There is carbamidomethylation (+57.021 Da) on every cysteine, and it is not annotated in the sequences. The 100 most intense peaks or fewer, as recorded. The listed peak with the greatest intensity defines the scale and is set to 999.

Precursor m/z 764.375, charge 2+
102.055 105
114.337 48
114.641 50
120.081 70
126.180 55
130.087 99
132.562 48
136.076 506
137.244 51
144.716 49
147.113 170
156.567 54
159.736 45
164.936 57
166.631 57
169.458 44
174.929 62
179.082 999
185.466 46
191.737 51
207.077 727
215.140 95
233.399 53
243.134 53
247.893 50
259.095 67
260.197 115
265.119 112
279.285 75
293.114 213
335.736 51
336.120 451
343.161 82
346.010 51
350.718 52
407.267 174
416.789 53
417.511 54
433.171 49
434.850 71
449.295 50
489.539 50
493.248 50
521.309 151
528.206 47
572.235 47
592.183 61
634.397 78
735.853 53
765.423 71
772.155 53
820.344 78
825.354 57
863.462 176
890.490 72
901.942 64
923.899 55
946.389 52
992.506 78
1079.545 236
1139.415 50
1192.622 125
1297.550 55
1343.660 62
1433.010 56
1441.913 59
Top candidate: (carb)-YELSENDLNFIK, high
Chemical formula: C68H102N16O24
Monoisotopic mass: 1526.7253 Da
Matched intensity: 62%
Protein's organism: Homo sapiens
Measured neutral mass: 1526.735 Da
Order not shown by the fragments: N6-D7
Annotated peaks: 102.055 = Imm-E | 120.081 = Imm-F | 130.087 = y1-NH3 | 136.076 = Imm-Y | 147.113 = y1 | 179.082 = a1 | 207.077 = b1 | 215.140 = int(EL-CO) | 243.134 = int(EL) | 260.197 = y2 | 336.120 = b2 | 343.161 = int(NDL) | 407.267 = y3 | 521.309 = y4 | 634.397 = y5 | 863.462 = y7 | 992.506 = y8 | 1079.545 = y9 | 1192.622 = y10

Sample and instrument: The specimen is from Homo sapiens. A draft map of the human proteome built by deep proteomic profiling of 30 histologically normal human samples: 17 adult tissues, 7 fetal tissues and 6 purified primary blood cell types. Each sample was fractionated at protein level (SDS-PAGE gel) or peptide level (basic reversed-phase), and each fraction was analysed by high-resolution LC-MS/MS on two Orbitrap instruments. Conditions of this sample: clinical group: histologically normal; time: adult; material: esophagus; extract: basic reversed-phase peptide fractionation; method: basic reversed-phase fractionation, LTQ Orbitrap Velos; fraction: 08. Fragmentation by HCD.